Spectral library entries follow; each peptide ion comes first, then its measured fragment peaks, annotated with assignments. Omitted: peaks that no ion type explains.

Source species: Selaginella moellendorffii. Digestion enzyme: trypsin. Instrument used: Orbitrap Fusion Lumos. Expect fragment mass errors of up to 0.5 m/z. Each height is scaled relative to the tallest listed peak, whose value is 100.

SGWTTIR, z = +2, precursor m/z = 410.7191
288.2 = 3 y2
331.1 = 21 b3
339.0 = 28 y5++
389.3 = 11 y3
390.2 = 4 y3 13C
402.0 = 100 precursor-H2O++
432.3 = 8 b4
433.3 = 3 b4 13C
490.4 = 35 y4
491.4 = 11 y4 13C
676.6 = 10 y5
677.6 = 6 y5 13C
Chance of being right: 90%